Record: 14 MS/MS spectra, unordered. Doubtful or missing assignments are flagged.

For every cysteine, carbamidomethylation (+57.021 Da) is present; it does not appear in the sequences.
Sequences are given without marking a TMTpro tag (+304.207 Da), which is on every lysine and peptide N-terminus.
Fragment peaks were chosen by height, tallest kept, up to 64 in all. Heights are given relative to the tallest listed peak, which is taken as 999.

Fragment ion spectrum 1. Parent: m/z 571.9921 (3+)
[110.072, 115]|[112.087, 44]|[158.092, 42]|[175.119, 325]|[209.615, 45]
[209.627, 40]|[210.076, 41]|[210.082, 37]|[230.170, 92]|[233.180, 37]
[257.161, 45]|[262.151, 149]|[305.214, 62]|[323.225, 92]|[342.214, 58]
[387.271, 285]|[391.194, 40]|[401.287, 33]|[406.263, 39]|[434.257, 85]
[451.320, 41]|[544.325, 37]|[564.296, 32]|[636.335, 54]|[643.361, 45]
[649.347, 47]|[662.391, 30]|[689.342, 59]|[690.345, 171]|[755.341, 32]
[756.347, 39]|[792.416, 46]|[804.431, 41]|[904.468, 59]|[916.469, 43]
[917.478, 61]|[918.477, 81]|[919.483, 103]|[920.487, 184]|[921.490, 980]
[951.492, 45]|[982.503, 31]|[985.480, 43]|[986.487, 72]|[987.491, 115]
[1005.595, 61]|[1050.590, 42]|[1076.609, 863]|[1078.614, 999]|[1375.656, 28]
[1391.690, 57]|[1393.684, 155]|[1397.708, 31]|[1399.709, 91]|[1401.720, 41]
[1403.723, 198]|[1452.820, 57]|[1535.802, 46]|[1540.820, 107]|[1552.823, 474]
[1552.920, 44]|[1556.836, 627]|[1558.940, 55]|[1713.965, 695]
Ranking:
#1 NTELKEESR | 0.55
Matched peaks: prec 1713.965, y(1) 175.119, y(2) 262.151, whole tag 305.214, b(7) 1452.820, b(3) 649.347, R-NH3 immonium 112.087, y(1)-NH3 158.092, y(3) 391.194, b(6)²⁺ 662.391

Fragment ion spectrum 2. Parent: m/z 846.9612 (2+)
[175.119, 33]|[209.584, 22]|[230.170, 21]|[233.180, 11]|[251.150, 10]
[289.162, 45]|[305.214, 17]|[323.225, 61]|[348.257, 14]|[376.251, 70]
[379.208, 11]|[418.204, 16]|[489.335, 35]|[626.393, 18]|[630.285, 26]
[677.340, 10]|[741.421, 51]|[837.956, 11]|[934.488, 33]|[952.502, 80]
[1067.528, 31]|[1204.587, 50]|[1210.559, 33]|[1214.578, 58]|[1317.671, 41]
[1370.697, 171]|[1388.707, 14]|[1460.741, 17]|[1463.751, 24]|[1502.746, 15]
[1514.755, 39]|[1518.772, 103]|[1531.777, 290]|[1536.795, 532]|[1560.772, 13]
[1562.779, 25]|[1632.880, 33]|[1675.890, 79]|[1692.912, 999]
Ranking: unknown

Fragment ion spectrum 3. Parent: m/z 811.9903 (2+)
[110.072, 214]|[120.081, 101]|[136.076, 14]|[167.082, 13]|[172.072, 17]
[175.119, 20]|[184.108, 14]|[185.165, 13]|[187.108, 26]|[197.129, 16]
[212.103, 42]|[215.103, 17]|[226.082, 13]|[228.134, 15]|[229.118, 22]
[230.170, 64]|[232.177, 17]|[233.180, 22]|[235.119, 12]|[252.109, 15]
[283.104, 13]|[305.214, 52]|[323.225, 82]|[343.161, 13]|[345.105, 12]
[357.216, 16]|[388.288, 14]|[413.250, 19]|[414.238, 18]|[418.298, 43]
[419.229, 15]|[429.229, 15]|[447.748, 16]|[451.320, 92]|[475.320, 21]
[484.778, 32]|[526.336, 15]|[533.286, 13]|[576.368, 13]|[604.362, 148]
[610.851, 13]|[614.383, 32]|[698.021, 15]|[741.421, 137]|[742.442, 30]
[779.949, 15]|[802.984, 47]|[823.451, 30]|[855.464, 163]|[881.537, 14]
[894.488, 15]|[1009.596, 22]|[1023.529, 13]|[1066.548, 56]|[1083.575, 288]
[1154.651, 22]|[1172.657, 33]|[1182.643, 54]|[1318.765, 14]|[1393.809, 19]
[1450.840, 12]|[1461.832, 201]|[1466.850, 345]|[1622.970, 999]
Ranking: no peptide assigned

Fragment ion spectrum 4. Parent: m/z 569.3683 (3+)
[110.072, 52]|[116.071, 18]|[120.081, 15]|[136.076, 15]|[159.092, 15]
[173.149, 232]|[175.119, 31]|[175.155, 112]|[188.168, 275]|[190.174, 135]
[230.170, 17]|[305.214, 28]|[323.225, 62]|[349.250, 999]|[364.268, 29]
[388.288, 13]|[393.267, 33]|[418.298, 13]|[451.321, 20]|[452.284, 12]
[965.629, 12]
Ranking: not identified

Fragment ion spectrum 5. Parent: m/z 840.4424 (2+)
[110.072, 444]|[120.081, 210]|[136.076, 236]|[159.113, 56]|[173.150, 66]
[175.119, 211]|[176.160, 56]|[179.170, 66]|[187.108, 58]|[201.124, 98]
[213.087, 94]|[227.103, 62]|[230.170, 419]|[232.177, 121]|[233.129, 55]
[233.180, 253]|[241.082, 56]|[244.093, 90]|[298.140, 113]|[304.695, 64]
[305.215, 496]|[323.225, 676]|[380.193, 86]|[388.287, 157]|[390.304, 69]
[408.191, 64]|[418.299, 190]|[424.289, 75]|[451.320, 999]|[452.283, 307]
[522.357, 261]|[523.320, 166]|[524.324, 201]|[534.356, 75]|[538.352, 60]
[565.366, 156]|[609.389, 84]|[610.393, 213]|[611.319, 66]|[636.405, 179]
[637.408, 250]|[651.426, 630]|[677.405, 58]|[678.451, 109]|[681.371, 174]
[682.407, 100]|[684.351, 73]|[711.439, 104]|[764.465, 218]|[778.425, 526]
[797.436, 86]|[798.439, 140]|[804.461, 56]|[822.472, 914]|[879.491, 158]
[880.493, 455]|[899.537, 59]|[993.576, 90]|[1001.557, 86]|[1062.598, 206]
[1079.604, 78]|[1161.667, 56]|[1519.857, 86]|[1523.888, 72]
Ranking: not identified

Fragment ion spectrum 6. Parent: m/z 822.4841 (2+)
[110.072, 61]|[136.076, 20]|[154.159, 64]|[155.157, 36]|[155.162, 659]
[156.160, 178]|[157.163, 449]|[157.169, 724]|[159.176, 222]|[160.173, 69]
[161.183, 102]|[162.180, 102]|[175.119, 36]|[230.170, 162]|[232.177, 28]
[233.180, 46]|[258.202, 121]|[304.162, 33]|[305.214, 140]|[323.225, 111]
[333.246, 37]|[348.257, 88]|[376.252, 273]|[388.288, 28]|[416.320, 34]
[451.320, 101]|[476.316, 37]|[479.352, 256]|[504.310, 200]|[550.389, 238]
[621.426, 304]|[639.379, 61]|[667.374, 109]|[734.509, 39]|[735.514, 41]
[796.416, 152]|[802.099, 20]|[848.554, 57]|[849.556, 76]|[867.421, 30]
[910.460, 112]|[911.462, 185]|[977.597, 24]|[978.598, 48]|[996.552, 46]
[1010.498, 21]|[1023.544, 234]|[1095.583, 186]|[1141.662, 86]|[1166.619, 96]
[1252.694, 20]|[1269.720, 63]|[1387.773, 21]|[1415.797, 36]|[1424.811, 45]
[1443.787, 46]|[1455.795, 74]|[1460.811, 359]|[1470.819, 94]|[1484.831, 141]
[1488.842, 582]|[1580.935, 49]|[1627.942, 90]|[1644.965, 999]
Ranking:
#1 AYAGQEVAVK | 0.35
#2 AYAGEQVAVK | 0.25
Matched peaks, taking the likeliest candidate: y(3) 621.426, b(1) 376.252, y(2) 550.389, b(7) 1023.544, whole tag 305.214, b(4) 667.374, y(1) 451.320, a(1) 348.257, a(4) 639.379, y(6) 977.597, Y immonium 136.076

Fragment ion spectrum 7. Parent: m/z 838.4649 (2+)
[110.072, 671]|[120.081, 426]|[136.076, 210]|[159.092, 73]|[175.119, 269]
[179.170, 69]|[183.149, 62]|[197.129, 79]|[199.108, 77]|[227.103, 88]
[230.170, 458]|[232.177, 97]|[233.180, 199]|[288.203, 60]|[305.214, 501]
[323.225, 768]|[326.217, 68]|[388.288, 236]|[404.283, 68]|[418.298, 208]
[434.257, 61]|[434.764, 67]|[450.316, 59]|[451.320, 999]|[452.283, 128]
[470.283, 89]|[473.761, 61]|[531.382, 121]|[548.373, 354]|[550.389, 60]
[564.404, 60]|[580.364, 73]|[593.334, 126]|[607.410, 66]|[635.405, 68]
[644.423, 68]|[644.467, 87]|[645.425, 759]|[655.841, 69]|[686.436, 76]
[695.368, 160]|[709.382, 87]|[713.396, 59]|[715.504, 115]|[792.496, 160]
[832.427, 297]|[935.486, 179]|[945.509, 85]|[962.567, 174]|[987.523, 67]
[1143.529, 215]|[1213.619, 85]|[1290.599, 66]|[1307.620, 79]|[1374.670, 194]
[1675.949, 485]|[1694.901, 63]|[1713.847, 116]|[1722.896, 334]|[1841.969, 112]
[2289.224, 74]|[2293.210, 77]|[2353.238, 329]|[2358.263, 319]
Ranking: unknown

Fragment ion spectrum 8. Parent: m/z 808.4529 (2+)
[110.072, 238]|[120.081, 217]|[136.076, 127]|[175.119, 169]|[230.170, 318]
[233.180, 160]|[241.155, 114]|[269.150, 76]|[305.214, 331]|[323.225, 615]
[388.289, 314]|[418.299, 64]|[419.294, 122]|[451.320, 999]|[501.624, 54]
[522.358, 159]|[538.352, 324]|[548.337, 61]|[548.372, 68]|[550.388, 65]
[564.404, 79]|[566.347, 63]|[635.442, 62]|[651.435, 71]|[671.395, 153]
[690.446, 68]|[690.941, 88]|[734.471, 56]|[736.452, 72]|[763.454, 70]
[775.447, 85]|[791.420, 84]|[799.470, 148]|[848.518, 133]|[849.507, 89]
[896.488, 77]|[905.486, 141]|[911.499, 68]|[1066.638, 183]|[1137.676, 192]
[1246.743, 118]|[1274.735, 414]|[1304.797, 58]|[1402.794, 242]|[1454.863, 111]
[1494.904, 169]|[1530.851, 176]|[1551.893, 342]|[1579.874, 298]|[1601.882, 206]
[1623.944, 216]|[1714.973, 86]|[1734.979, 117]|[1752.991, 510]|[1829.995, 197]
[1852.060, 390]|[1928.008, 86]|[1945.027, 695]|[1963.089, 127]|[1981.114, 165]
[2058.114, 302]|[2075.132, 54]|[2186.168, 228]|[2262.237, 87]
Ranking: unassigned

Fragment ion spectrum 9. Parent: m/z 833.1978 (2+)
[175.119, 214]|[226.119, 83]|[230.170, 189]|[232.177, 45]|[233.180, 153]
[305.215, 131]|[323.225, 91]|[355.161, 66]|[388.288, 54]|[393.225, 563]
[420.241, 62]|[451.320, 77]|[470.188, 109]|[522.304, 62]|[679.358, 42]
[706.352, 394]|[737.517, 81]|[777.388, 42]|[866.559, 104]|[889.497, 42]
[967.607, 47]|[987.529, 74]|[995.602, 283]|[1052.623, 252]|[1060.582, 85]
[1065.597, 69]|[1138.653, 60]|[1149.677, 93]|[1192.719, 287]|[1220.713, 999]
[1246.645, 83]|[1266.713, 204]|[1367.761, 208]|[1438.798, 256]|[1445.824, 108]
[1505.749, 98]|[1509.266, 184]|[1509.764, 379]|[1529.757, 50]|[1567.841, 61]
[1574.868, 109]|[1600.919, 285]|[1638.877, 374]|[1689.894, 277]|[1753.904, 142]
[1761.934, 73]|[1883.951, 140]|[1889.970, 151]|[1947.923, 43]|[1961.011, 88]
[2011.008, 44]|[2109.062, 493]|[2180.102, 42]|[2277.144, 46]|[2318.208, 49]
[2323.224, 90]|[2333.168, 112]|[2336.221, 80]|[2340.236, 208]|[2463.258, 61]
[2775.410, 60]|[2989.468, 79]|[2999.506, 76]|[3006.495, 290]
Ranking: no confident match

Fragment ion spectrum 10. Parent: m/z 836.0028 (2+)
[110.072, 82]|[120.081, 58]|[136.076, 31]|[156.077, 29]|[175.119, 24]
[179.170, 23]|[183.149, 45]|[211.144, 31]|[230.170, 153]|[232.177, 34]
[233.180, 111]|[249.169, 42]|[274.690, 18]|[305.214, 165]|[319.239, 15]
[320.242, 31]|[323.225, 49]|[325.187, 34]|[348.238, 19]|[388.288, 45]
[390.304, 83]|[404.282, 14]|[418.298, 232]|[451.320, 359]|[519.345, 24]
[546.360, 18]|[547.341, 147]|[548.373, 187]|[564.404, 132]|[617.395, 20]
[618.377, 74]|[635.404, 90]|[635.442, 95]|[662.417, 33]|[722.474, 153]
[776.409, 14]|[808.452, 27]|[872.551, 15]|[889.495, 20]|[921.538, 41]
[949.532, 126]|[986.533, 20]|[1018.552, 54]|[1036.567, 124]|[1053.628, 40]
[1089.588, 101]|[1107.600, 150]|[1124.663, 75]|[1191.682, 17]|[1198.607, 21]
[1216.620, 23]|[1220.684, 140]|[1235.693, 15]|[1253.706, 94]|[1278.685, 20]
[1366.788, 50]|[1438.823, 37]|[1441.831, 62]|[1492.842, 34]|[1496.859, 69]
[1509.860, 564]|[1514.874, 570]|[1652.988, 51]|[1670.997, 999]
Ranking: no reliable match

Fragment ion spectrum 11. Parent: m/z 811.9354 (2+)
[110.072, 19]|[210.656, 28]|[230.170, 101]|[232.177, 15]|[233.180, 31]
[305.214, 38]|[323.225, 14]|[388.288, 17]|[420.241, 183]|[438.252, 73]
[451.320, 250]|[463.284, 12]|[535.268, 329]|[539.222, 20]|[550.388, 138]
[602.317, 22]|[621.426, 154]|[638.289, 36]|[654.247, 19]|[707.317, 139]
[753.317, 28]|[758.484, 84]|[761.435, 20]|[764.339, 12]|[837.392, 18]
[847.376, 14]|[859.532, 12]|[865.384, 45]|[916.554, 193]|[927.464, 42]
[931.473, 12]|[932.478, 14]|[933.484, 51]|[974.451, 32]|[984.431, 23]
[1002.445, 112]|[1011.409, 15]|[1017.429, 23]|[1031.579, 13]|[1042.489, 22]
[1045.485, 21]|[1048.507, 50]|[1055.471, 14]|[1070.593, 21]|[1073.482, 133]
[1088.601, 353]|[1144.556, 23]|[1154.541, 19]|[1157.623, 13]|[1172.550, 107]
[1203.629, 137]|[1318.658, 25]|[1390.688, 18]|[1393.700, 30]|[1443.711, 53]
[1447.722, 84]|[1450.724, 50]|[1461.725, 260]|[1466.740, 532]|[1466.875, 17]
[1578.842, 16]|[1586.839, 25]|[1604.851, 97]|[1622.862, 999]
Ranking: unidentified

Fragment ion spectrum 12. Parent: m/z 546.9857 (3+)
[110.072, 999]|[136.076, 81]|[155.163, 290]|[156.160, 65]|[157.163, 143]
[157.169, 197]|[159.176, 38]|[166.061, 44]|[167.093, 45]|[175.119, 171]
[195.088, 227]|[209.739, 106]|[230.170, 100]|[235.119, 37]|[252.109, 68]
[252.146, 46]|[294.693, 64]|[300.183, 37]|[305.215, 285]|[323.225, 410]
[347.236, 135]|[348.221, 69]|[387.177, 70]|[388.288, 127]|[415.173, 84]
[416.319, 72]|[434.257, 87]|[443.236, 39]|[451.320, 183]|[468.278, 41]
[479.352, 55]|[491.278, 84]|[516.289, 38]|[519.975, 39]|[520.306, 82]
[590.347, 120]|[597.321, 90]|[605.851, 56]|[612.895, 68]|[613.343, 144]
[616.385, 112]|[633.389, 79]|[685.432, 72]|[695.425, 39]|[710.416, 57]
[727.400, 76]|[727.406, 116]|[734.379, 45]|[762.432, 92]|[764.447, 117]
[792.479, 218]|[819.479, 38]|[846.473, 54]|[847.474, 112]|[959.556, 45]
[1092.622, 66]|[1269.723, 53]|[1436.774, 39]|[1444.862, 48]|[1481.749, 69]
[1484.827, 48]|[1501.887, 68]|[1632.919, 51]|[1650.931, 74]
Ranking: unassigned

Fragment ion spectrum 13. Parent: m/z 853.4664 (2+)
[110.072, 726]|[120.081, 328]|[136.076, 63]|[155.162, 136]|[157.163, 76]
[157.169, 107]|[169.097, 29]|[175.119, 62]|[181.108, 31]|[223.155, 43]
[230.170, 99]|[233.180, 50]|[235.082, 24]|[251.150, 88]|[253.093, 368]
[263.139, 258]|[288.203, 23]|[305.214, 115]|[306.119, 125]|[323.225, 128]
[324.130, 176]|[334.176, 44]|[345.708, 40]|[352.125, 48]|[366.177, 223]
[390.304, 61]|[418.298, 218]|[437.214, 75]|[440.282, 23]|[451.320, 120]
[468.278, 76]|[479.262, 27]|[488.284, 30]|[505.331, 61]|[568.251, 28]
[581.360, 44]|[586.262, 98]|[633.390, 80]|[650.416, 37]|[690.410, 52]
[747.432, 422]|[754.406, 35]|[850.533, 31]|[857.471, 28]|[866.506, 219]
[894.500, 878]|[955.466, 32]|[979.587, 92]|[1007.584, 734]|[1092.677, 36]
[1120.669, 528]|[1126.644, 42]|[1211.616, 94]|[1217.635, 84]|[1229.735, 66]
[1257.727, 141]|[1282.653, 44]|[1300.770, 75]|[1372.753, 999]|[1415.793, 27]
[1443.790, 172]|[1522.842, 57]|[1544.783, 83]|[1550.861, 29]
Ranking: not identified

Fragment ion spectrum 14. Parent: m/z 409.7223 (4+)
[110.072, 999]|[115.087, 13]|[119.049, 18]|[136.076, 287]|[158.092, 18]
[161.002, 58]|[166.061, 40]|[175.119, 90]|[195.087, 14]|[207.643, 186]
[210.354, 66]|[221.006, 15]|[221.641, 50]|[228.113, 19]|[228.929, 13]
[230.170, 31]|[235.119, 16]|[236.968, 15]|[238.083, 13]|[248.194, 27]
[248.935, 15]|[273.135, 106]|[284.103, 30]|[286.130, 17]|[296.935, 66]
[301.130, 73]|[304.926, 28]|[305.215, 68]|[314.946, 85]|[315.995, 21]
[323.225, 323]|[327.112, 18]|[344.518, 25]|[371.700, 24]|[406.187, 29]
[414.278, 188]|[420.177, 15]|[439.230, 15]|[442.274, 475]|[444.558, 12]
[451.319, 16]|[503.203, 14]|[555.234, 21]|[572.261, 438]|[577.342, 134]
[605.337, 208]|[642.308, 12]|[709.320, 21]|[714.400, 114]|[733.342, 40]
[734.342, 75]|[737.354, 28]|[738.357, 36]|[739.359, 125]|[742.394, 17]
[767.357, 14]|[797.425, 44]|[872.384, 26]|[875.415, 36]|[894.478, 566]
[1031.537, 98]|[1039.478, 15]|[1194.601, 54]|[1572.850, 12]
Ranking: unassigned

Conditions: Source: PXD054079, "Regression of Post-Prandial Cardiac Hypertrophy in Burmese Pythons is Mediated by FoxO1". The sample was obtained from Python bivittatus. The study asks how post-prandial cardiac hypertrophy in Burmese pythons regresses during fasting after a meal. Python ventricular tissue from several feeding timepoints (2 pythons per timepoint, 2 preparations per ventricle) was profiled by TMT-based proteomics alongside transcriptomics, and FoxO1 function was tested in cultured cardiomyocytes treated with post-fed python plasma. Digestion: trypsin. The measurements were made on Q Exactive HF-X. These are deconvoluted peaks, so an ion of higher charge, the precursor included, can appear at its 1+ m/z.